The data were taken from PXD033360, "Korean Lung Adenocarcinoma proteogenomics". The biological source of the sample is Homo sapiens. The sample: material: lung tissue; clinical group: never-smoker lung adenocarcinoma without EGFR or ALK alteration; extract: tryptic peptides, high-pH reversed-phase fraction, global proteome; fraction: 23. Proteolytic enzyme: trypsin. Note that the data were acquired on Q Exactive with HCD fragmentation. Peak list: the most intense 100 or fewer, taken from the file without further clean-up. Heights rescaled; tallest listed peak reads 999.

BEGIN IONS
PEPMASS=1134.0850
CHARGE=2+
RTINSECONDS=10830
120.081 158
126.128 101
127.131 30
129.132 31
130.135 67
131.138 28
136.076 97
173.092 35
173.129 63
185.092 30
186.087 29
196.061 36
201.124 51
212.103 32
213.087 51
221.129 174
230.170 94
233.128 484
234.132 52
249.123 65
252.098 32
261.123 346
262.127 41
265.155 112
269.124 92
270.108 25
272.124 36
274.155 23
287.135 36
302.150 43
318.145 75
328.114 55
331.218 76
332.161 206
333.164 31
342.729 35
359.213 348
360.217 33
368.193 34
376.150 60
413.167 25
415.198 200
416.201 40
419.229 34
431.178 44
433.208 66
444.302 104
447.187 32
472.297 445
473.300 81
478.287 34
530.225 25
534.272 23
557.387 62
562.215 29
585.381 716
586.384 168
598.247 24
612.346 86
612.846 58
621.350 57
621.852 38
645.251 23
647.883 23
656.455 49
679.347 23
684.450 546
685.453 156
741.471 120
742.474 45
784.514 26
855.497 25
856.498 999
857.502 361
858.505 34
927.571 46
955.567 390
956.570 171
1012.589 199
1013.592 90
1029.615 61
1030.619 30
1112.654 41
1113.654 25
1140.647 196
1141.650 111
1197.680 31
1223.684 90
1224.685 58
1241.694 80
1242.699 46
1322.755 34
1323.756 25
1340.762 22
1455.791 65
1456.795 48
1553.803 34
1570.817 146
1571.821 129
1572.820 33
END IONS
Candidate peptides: {"(+229.16)-EILVGDVGQTVDDPYATFV": "99%"}
PTMs: a TMT 6/10/11-plex tag on the N-terminus
Formula: C100[13C]4H160N21[15N]O34
Theoretical neutral mass: 2266.1572 Da
Precursor mass error: -0.8 ppm
Matched intensity: 89%
Bonds covered: 14 of 18
Organism: Homo sapiens
Neutral mass: 2266.155 Da
Cleavage: one end was not made by the enzyme
Order not fixed by the main ion series: P14-T17, F18-V19
Identified fragments: F immonium = 120.081, reporter = 126.128, reporter = 127.131, reporter = 129.132, reporter = 130.135, reporter = 131.138, Y immonium = 136.076, internal-AT = 173.092, internal-TV-CO = 173.129, internal-DP-CO = 185.092, internal-GQ = 186.087, internal-TV = 201.124, internal-DP = 213.087, internal-TF-CO = 221.129, intact tag = 230.170, internal-PY-CO = 233.128, internal-PY-CO M+1 = 234.132, internal-TF = 249.123, internal-PY = 261.123, internal-PY M+1 = 262.127, y2 = 265.155, internal-GQT-H2O = 269.124, internal-VGD = 272.124, internal-GQT = 287.135, internal-DDP = 328.114, a1 = 331.218, internal-PYA = 332.161, internal-PYA M+1 = 333.164, b1 = 359.213, b1 M+1 = 360.217, internal-DPY = 376.150, y4-H2O = 419.229, internal-TVDD = 431.178, internal-PYAT = 433.208, a2 = 444.302, internal-DPYA = 447.187, b2 = 472.297, b2 M+1 = 473.300, a3 = 557.387, b3 = 585.381, b3 M+1 = 586.384, a4 = 656.455, y6-H2O = 679.347, b4 = 684.450, b4 M+1 = 685.453, b5 = 741.471, b5 M+1 = 742.474, b6 = 856.498, b6 M+1 = 857.502, b6 M+2 = 858.505, a7 = 927.571, b7 = 955.567, b7 M+1 = 956.570, b8 = 1012.589, b8 M+1 = 1013.592, a9 = 1112.654, a9 M+1 = 1113.654, b9 = 1140.647, b9 M+1 = 1141.650, b10-H2O = 1223.684, b10-H2O M+1 = 1224.685, b10 = 1241.694, b10 M+1 = 1242.699, b11-H2O = 1322.755, b11-H2O M+1 = 1323.756, b11 = 1340.762, b12 = 1455.791, b12 M+1 = 1456.795, b13-NH3 = 1553.803, b13 = 1570.817, b13 M+1 = 1571.821, b13 M+2 = 1572.820